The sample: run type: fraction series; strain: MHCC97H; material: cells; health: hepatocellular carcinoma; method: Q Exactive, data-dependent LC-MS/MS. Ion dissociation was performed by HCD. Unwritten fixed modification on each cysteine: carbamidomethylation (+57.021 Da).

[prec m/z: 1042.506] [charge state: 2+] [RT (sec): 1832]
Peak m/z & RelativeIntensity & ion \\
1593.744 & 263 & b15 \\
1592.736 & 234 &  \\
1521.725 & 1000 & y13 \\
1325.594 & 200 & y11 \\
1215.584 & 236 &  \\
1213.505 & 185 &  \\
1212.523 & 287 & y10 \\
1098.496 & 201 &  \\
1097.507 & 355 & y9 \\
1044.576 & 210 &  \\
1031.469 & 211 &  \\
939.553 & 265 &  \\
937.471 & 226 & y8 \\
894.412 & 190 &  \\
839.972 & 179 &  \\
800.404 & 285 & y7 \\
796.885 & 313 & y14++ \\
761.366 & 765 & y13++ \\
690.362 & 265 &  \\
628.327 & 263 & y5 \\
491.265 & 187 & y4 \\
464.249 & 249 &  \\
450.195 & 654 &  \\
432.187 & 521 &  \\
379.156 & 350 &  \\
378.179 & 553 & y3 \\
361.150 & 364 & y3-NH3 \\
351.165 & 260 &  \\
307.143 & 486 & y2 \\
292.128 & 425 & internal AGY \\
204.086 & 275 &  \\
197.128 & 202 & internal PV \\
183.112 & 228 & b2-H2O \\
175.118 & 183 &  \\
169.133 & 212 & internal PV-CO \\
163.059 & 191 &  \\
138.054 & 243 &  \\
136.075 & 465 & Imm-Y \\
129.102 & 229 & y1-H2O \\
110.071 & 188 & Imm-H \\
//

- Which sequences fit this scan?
  ISAGYAPVLDCHTAHIACK [99%]

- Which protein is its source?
  Elongation factor 1-alpha 1 (EEF1A1, P68104), residues 353 to 371.